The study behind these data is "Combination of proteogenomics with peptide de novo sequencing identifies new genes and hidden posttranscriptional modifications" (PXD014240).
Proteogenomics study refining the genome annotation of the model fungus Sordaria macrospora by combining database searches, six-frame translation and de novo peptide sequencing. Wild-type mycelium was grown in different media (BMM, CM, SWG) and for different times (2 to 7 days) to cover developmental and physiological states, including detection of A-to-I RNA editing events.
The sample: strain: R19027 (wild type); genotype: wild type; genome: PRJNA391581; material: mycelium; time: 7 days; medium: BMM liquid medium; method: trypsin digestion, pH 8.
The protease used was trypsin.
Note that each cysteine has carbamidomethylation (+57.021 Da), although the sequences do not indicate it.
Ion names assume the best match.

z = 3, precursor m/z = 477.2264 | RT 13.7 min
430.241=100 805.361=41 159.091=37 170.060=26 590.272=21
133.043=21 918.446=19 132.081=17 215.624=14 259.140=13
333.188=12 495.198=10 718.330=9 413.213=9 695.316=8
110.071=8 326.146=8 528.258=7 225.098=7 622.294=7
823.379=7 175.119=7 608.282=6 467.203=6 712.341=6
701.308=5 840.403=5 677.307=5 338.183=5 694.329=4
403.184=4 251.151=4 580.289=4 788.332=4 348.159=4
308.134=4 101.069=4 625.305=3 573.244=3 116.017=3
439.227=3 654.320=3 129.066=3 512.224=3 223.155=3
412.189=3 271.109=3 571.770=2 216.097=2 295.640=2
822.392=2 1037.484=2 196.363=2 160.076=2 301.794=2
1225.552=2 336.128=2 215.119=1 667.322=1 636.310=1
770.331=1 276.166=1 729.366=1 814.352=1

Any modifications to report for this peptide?
No, none to report.

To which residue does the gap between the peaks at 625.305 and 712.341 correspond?
Subtraction gives 87.036, which matches the residue mass of serine (S) (87.032).

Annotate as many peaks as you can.
* 175.119 = y1
* 276.166 = y2
* 333.188 = y3
* 430.241 = y4
* 215.624 = y4^2
* 590.272 = y5
* 295.640 = y5^2
* 718.330 = y6
* 805.361 = y7
* 403.184 = y7^2
* 918.446 = y8
* 528.258 = y9^2
* 571.770 = y10^2
* 622.294 = y11^2
* 512.224 = b4
* 625.305 = b5
* 712.341 = b6
* 840.403 = b7
* 259.140 = y2-NH3
* 413.213 = y4-NH3
* 573.244 = y5-NH3
* 701.308 = y6-NH3
* 788.332 = y7-NH3
* 1037.484 = y9-H2O
* 694.329 = b6-H2O
* 822.392 = b7-H2O
* 823.379 = b7-NH3
* 412.189 = b7-NH3^2
* 216.097 = int(SQ)
* 223.155 = int(HL-CO)
* 225.098 = int(SH)
* 251.151 = int(HL)
* 308.134 = int(TSH-H2O)
* 326.146 = int(TSH)
* 338.183 = int(SHL)
* 439.227 = int(TSHL)
* 110.071 = imm(H)
* 133.043 = imm(C(cam))
* 159.091 = imm(W)

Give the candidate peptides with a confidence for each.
{"WTSHLSQCPGTR": "99%"}

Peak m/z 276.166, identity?
m/z 276.166 corresponds to y2, i.e. the last 2 residues (TR), charge 1+.

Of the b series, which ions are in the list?
b4, b5, b6 and b7.